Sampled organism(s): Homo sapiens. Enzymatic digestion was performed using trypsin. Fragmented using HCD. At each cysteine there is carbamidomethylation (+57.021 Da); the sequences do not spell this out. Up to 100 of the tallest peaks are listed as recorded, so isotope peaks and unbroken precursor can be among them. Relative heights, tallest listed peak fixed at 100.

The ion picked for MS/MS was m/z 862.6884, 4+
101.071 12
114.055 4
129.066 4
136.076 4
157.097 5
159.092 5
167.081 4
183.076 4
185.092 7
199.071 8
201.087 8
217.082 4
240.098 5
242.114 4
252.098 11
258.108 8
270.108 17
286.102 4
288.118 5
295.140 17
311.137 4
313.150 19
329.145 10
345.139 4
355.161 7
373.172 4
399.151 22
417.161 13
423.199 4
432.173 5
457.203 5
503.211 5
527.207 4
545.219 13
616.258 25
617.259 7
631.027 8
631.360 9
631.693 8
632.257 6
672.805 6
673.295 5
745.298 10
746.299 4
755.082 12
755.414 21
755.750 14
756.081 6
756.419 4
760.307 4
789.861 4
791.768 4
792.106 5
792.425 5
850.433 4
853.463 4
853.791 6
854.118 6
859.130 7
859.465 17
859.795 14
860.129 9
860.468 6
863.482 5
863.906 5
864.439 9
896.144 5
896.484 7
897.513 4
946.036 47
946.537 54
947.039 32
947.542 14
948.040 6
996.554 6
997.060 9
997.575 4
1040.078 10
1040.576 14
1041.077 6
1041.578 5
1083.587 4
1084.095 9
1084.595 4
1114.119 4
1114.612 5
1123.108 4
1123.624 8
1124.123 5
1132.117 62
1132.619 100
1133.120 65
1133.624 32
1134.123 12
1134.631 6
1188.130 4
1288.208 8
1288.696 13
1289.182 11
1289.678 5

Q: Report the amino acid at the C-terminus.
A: K (lysine).

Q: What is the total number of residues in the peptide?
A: The peptide is 33 residues long.

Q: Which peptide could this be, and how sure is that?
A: [Acetyl]-ASSEQAEQPSQPSSTPGSENVLPREPLIATAVK
Match confidence: 99%

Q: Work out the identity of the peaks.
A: y22++ isotope at 1132.619, y22++ 2nd isotope at 1133.120, y22++ at 1132.117, y18++ isotope at 946.537, y18++ at 946.036, y22++ 3rd isotope at 1133.624, y18++ 2nd isotope at 947.039, b6 at 616.258, b4-H2O at 399.151, y22+++ isotope at 755.414, int. QPS at 313.150, y25+++ isotope at 859.465, int. QPS-H2O at 295.140, b3-H2O at 270.108, y25+++ 2nd isotope at 859.795, y18++ 3rd isotope at 947.542, y22+++ 2nd isotope at 755.750, y20++ isotope at 1040.576, b4 at 417.161, b5 at 545.219, y22+++ at 755.082, Q immonium at 101.071, y20++ at 1040.078, b7 at 745.298, int. EQA at 329.145, y19++ isotope at 997.060, y18+++ isotope at 631.360, y21++ isotope at 1084.095, y25+++ 3rd isotope at 860.129, y18+++ at 631.027, y18+++ 2nd isotope at 631.693, b2 at 201.087, y25+++ at 859.130, b6 isotope at 617.259, int. EQP at 355.161, y19++ at 996.554, y20++ 2nd isotope at 1041.077, y22+++ 3rd isotope at 756.081, b3 at 288.118, y20++ 3rd isotope at 1041.578, int. QAEQ at 457.203, int. SSEQ at 432.173, b1 at 114.055, y21++ 2nd isotope at 1084.595, y21++ at 1083.587, b7 isotope at 746.299, b5-H2O at 527.207, y17++ at 897.513, int. PSST at 373.172, y22-H2O++ at 1123.108, int. SEQ at 345.139, int. PGS at 242.114, int. EQA-H2O at 311.137, b2-H2O at 183.076

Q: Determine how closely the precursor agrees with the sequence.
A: Taking 862.6864 as the calculated m/z, the error equals +2.3 ppm.